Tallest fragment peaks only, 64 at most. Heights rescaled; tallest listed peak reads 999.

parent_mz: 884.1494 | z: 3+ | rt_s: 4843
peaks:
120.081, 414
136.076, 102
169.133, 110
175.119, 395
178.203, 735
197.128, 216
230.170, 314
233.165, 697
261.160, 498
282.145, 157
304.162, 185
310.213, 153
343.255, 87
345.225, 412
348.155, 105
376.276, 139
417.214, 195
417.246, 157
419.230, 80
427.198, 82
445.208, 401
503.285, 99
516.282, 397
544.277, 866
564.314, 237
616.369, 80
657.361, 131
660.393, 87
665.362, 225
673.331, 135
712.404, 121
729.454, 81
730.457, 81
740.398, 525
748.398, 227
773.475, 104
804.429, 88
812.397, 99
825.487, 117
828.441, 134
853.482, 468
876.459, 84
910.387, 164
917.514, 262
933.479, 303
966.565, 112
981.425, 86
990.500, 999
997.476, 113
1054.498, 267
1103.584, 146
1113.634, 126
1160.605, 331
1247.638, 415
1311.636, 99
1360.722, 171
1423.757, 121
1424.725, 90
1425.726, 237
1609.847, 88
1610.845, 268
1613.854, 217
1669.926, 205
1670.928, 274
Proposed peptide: FLLPPSYVPVILSGLGGQM[Oxidation]TFIER, probability 99%
Mods: oxidation on M19 | Chemical formula: C125H196N28O33S | Precursor mass error: +0.9 ppm | Matched intensity: 58% | Bond coverage: 13 of 23 | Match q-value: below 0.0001 | Observed mass: 2649.426 Da
Peak assignments:
990.50,y9-CH4SO
544.28,PPSYV internal
233.17,a2
261.16,b2
1247.64,y12-CH4SO
120.08,F immonium
445.21,PPSY internal
175.12,y1
1160.61,y11-CH4SO
933.48,y8-CH4SO
1670.93,y16-CH4SO isotope
1054.50,y9
917.51,b8
564.31,y4
748.40,y6-CH4SO
665.36,y5
1669.93,y16-CH4SO
304.16,y2
1360.72,y13-CH4SO
417.25,y3
282.15,PPS internal
310.21,PVI internal
1103.58,y10-CH4SO
1113.63,b10
997.48,y8
348.16,PSY internal
136.08,Y immonium
812.40,y6
1311.64,y12
1424.73,y13
876.46,y7-CH4SO

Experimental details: The sample was obtained from Mus musculus. Conditions of this sample: run type: fraction series; material: liver; genotype: Hlcs floxed; time: 24 h fasted; tmt mix: eGFP-injected control and iCre-injected Hlcs liver knockout; fraction: 12. Protein digestion was performed with trypsin. How were the spectra acquired? On Orbitrap Fusion Lumos, using HCD.